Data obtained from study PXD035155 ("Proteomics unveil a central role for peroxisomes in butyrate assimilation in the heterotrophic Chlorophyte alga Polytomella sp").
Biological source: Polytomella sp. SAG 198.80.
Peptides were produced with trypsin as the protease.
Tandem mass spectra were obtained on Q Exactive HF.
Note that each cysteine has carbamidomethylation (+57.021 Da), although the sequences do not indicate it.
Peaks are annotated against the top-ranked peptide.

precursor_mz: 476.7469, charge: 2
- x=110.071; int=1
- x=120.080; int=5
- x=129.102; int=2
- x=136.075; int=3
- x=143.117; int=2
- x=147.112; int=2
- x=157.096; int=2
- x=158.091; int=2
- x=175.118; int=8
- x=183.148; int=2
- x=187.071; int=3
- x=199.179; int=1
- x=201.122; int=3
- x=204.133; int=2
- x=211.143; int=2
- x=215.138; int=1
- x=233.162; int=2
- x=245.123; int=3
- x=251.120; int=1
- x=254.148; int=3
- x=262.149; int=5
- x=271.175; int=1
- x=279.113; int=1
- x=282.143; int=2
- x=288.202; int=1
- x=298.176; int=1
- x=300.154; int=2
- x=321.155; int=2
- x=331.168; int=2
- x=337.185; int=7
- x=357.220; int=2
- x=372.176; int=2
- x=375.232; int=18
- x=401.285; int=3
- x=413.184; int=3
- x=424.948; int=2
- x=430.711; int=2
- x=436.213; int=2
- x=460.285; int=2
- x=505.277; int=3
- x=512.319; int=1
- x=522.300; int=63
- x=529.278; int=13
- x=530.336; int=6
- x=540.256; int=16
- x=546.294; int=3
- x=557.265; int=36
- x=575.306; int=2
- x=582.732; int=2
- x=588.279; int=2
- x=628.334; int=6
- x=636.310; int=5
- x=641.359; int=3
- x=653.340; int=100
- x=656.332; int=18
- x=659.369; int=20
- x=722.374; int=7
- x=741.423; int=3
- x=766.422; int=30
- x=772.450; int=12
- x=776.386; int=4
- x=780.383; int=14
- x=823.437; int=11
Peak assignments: y1 = 175.118, y2 = 262.149, y3 = 375.232, y4 = 522.300, y5 = 653.340, y6 = 766.422, y7 = 823.437, b2 = 187.071, b3 = 300.154, y1-NH3 = 158.091, y2-NH3 = 245.123, y3-H2O = 357.220, y4-NH3 = 505.277, y5-NH3 = 636.310, b3-H2O = 282.143, b4-H2O = 413.184, int. LS = 201.122, int. MF-CO = 251.120, int. MF = 279.113, immonium F = 120.080
Possible sequences:
1) EGLMFLSR - 99%
Elemental formula: C42H69N11O12S
Precursor mass error: -5.8 ppm
Matched intensity: 55%
Cleavages seen: 7 of 7
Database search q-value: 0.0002
Order not fixed by the main ion series: none